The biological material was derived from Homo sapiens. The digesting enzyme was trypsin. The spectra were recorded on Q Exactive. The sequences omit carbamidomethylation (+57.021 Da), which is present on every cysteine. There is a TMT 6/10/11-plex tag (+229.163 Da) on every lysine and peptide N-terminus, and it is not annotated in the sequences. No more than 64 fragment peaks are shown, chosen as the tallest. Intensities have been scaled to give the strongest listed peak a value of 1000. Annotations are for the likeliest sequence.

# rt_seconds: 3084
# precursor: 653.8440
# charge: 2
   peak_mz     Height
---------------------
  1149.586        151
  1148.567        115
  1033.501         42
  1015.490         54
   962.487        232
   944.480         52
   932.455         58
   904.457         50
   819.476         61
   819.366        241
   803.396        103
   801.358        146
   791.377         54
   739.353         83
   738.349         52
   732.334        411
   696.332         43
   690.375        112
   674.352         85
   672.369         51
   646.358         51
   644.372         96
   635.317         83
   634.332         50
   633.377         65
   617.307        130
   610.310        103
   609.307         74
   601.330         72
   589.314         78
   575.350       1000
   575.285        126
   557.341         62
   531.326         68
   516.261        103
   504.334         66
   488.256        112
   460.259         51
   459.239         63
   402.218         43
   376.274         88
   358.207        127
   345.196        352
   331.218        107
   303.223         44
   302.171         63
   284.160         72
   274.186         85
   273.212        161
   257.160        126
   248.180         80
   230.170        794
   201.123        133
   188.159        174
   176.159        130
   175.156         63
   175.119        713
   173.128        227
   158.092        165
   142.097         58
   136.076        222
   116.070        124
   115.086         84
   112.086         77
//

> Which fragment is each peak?
imm R-NH3: 112.086
y1-NH3: 158.092
int(SI-CO): 173.128
y1: 175.119
int(SI): 201.123
intact tag: 230.170
y2-NH3: 257.160
y2: 274.186
int(SIT-H2O): 284.160
int(SIT): 302.171
b1: 345.196
y3-NH3: 358.207
b2: 402.218
b3: 459.239
b4: 516.261
y5-H2O: 557.341
y5: 575.350
a5: 589.314
b5: 617.307
y6-H2O: 672.369
y6: 690.375
b6: 732.334
a7: 791.377
b7-H2O: 801.358
b7: 819.366
a8: 904.457
b8: 932.455
y10-H2O: 944.480
y10: 962.487
b9-H2O: 1015.490
b9: 1033.501

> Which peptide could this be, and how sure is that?
DGGGTN(+0.98)SITVR [99%]

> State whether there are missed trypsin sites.
No missed cleavages.

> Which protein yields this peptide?
Multidrug resistance-associated protein 1 (ABCC1, P33527), residues 637 to 647.